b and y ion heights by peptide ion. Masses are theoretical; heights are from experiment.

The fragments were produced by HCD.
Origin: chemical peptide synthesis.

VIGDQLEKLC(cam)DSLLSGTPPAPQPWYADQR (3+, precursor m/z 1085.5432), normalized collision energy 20
175.119 1 y1
213.160 1 b2
303.178 5 y2
385.208 1 b4
418.204 1 y3
468.222 1 y7 2+
489.242 4 y4
513.267 1 b5
580.778 5 y9 2+
616.296 1 y10 2+
626.351 1 b6
636.319 1 b11 2+
652.305 3 y5
664.823 1 y11 2+
679.835 2 b12 2+
713.349 100 y12 2+
736.377 3 b13 2+
755.393 2 b7
763.873 3 y13 2+
792.384 2 y14 2+
792.919 5 b14 2+
835.900 2 y15 2+
836.435 4 b15 2+
838.384 1 y6
864.945 2 b16 2+
883.488 1 b8
892.442 2 y16 2+
915.469 11 b17 2+
935.437 9 y7
963.996 1 b18 2+
992.500 1 y18 2+
996.572 1 b9
1012.522 1 b19 2+
1048.041 2 b20 2+
1050.013 1 y19 2+
1156.603 1 b10
1160.548 11 y9
1231.585 1 y10
1271.630 1 b11
1302.162 1 b24 2+
1315.139 1 y23 2+
1328.638 5 y11
1358.662 1 b12
1383.694 1 b25 2+
1425.691 21 y12
1471.746 2 b13
1521.735 1 y27 2+
1526.739 1 y13
1583.760 1 y14
1584.830 3 b14
1670.792 2 y15
1728.884 1 b16
1829.931 10 b17

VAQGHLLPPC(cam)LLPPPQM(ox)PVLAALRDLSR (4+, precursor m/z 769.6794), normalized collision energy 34
171.113 6 b2
175.119 15 y1
299.171 2 b3
360.214 3 b7 2+
375.235 14 y3
408.740 21 b8 2+
457.266 7 b9 2+
490.262 3 y4
493.252 5 b5
528.296 9 y14 3+
537.282 28 b10 2+
560.647 45 y15 3+
592.998 58 y16 3+
593.824 9 b11 2+
605.867 7 y11 2+
606.336 28 b6
650.366 3 b12 2+
679.385 3 y12 2+
719.420 100 b7
786.433 2 y21 3+
791.940 13 y14 2+
816.473 6 b8
840.467 22 y15 2+
888.993 88 y16 2+
913.525 3 b9
945.535 5 y17 2+
1073.556 14 b10
1186.640 8 b11
1299.724 6 b12

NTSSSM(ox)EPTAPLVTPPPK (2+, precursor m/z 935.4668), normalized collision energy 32
147.113 2 y1
216.098 20 b2
244.166 10 y2
303.130 1 b3
341.218 32 y3
390.162 1 b4
438.271 100 y4
477.194 2 b5
539.319 20 y5
559.334 2 y11 2+
638.387 3 y6
753.272 4 b7
848.524 24 y8
919.561 6 y9
1020.609 3 y10
1117.662 46 y11
1246.704 8 y12
1393.740 2 y13
1480.772 2 y14

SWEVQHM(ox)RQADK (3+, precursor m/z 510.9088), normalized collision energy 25
147.113 16 y1
274.119 26 b2
403.161 5 b3
451.219 4 y7 2+
515.248 9 y8 2+
564.783 25 y9 2+
629.304 100 y10 2+
692.807 15 b11 2+
722.344 9 y11 2+

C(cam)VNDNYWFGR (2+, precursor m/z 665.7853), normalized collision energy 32
175.119 8 y1
232.140 23 y2
260.106 24 b2
374.149 5 b3
379.209 26 y3
489.176 4 b4
565.288 32 y4
603.219 1 b5
728.352 18 y5
766.282 1 b6
842.394 28 y6
957.421 22 y7
1071.464 100 y8
1170.533 5 y9

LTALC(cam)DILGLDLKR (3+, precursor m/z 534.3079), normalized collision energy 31
175.119 28 y1
215.139 46 b2
286.176 16 b3
407.761 9 y7 2+
416.298 8 y3
531.325 17 y4
601.832 58 y10 2+
658.374 50 y11 2+
674.318 13 b6
693.892 100 y12 2+
701.430 75 y6
744.416 71 y13 2+
814.515 51 y7
927.599 10 y8
1042.625 20 y9
1202.656 19 y10

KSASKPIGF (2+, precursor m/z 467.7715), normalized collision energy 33
166.086 48 y1
216.134 54 b2
223.108 34 y2
287.171 9 b3
300.179 7 b6 2+
374.203 20 b4
433.245 100 y4
502.298 25 b5
561.340 18 y5
599.351 6 b6
648.372 19 y6
712.435 13 b7
719.409 38 y7
769.457 7 b8
806.441 94 y8

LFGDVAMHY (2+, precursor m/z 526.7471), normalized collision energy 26
182.081 4 y1
261.160 23 b2
318.181 2 b3
319.140 10 y2
433.208 3 b4
436.210 1 b8 2+
450.181 4 y3
470.205 7 y8 2+
521.218 9 y4
532.277 1 b5
620.286 9 y5
735.313 6 y6
792.334 100 y7
939.403 29 y8

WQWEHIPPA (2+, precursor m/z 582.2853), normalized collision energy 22
187.108 46 y2
284.160 100 y3
315.145 29 b2
489.235 13 b7 2+
489.246 13 y8 2+
663.346 11 y6
849.425 38 y7
880.410 67 b6
977.463 26 b7
977.484 26 y8

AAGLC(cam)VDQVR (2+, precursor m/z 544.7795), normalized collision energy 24
143.081 9 b2
175.119 5 y1
200.103 17 b3
274.187 4 y2
313.187 16 b4
388.690 22 y6 2+
402.246 5 y3
445.232 11 y7 2+
473.218 6 b5
473.742 16 y8 2+
509.261 10 y9 2+
517.273 26 y4
572.286 4 b6
616.341 32 y5
687.313 1 b7
776.372 100 y6
889.456 6 y7
914.440 2 b9
946.477 23 y8
1017.515 1 y9